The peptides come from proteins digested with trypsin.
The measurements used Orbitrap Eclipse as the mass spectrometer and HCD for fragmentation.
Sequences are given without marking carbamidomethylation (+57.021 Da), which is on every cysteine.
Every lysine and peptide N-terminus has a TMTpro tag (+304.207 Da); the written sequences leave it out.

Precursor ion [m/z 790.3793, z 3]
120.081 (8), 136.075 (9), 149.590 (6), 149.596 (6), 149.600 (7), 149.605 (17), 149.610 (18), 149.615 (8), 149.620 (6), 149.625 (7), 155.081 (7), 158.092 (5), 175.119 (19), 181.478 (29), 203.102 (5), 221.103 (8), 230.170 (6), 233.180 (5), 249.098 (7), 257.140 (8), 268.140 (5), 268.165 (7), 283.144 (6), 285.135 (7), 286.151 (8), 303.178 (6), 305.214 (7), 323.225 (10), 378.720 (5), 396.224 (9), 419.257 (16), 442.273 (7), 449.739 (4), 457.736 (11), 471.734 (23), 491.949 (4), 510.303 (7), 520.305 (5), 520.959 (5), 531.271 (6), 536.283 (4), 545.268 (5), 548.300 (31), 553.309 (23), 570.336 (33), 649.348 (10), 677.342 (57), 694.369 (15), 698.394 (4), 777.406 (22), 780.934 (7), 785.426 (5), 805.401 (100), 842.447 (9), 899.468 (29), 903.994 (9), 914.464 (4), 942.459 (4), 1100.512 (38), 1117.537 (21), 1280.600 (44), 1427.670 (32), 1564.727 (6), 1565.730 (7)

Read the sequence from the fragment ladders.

The precursor, m/z 790.3793 with charge state 3+, has neutral mass 2368.116 Da.

The y series goes from the C-terminus, and its starting value is water plus a proton (19.018):
y1 175.119: +156.101 = R
y2 303.178: +128.059 = Q
y? 570.336: +267.158 = a gap that this step does not resolve
y? 698.394: +128.058 = Q
y? 785.426: +87.032 = S
y? 842.447: +57.021 = G
y? 899.468: +57.021 = G
y? 1117.537: +218.069 = a gap that may be A + M(+15.99), or M + S (this step gives no order)
y? 1280.600: +163.063 = Y
y? 1427.670: +147.070 = F
y? 1564.727: +137.057 = H
End of the y ladder to MH+: 804.40 = a gap that this step does not resolve

b series, N-terminal end first, starting from the mass of a proton (1.007):
b1 419.257: +418.250 = N with the terminal +304.21
b2 548.300: +129.043 = E
b3 677.342: +129.042 = E
b4 805.401: +128.059 = Q
b5 942.459: +137.058 = H

These singly charged ions give only part of the sequence: NEEQHFY{218.069}GGSQ{267.158}QR.

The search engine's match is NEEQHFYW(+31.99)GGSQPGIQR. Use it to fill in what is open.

W(+31.99) accounts for the 218.069 gap (calc. 218.069).
PGI accounts for the 267.158 gap (calc. 267.158).
Total: 2368.116 Da calculated, 2368.116 Da from the precursor.

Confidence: fairly high
Annotated peaks:
imm F	120.081
imm Y	136.075
int PG	155.081
y1-NH3	158.092
y1	175.119
int HF-CO	257.140
int PGI	268.165
int HF	285.135
y2-NH3	286.151
y2	303.178
cleaved tag	305.214
int QPGI	396.224
b1	419.257
b5(2+)	471.734
a2	520.305
b2-NH3	531.271
b6(2+)	545.268
b2	548.300
y5-NH3	553.309
y5	570.336
a3	649.348
b3	677.342
y6	698.394
a4	777.406
y7	785.426
b4	805.401
y8	842.447
y9	899.468
a5	914.464
b5	942.459
y10-NH3	1100.512
y10	1117.537
y11	1280.600
y12	1427.670
y13	1564.727
y13+i	1565.730